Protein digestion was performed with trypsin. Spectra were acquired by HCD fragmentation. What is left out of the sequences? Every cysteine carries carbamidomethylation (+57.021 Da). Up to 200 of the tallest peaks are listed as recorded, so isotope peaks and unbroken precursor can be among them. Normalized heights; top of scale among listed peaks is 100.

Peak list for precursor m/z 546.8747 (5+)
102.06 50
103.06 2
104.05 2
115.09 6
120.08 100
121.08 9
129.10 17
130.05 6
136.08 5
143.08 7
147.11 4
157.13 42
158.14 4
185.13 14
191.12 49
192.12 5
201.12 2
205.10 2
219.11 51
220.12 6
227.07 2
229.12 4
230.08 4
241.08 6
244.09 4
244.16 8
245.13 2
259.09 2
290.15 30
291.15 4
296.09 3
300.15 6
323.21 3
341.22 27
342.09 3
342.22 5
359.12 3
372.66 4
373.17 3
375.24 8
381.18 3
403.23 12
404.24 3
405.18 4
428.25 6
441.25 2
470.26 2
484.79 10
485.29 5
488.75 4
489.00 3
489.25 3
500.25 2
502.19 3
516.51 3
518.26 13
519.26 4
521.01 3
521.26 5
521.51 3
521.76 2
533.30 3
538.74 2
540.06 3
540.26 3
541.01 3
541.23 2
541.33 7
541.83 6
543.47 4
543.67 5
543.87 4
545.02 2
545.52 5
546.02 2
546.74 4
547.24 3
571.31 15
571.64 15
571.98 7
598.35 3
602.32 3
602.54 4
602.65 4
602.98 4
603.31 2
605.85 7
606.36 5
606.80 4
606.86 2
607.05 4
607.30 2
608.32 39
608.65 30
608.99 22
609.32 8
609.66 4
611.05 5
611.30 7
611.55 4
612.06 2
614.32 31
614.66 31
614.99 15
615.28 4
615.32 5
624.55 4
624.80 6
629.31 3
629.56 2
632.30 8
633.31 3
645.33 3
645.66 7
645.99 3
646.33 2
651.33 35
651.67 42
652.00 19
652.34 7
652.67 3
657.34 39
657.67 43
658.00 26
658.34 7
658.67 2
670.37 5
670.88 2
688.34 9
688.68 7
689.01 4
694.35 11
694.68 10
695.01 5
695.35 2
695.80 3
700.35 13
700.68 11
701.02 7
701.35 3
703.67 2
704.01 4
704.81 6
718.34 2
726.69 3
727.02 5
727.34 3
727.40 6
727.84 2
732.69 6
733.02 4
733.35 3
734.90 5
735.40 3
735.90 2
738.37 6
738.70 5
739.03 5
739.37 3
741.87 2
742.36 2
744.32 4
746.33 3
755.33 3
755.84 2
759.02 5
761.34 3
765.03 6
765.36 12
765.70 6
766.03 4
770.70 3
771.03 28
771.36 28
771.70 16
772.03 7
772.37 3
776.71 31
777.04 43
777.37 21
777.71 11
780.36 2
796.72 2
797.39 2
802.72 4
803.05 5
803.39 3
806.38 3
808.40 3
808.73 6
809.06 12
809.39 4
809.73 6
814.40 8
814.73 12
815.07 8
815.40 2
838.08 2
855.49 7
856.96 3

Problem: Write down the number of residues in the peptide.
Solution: The peptide is 23 residues long.

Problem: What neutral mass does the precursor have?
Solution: 2729.337 Da; that is (m/z − 1.00728) times 5.

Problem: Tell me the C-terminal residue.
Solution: Residue: lysine (K).

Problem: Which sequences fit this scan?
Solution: FAALDNEEEDKEEEIIKEKEPPK (0.99)

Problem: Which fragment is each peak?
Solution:
147.11 → y1
244.16 → y2
341.22 → y3
470.26 → y4
598.35 → y5
727.40 → y6
855.49 → y7
428.25 → y7²⁺
484.79 → y8²⁺
541.33 → y9²⁺
605.85 → y10²⁺
670.37 → y11²⁺
734.90 → y12²⁺
571.31 → y14³⁺
614.32 → y15³⁺
657.34 → y16³⁺
700.35 → y17³⁺
738.37 → y18³⁺
776.71 → y19³⁺
814.40 → y20³⁺
838.08 → y21³⁺
219.11 → b2
290.15 → b3
403.23 → b4
518.26 → b5
632.30 → b6
761.34 → b7
129.10 → y1-H2O
323.21 → y3-H2O
500.25 → b5-H2O
744.32 → b7-NH3
191.12 → a2
375.24 → a4
733.35 → a7
543.47 → prec-NH3⁵⁺
115.09 → int AA-CO
143.08 → int AA
157.13 → int AL-CO
185.13 → int AL
201.12 → int LD-CO
229.12 → int LD
230.08 → int DN
241.08 → int EE-H2O
244.09 → int NE
259.09 → int EE
300.15 → int ALD
359.12 → int DNE
102.06 → Imm-E
120.08 → Imm-F
103.06 → Imm-E+i
121.08 → Imm-F+i
158.14 → int AL-CO+i
192.12 → a2+i
220.12 → b2+i
291.15 → b3+i
342.22 → y3+i
404.24 → b4+i
485.29 → y8²⁺+i
519.26 → b5+i
541.83 → y9²⁺+i
543.67 → prec-NH3⁵⁺+i
543.87 → prec-NH3⁵⁺+2i
571.64 → y14³⁺+i
571.98 → y14³⁺+2i
606.36 → y10²⁺+i
606.86 → y10²⁺+2i
614.66 → y15³⁺+i
614.99 → y15³⁺+2i
615.32 → y15³⁺+3i
633.31 → b6+i
657.67 → y16³⁺+i
658.00 → y16³⁺+2i
658.34 → y16³⁺+3i
670.88 → y11²⁺+i
700.68 → y17³⁺+i
701.02 → y17³⁺+2i
701.35 → y17³⁺+3i
735.40 → y12²⁺+i
735.90 → y12²⁺+2i
738.70 → y18³⁺+i
739.03 → y18³⁺+2i
739.37 → y18³⁺+3i
777.04 → y19³⁺+i
777.37 → y19³⁺+2i
777.71 → y19³⁺+3i
814.73 → y20³⁺+i
815.07 → y20³⁺+2i
815.40 → y20³⁺+3i

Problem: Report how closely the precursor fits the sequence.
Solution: Expected m/z 546.8729; deviation +3.2 ppm.

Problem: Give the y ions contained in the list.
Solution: y1, y2, y3, y4, y5, y6, y7, y8, y9, y10, y11, y12, y14, y15, y16, y17, y18, y19, y20 and y21.

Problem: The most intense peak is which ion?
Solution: At m/z 120.08: Imm-F, corresponding to the immonium ion of phenylalanine.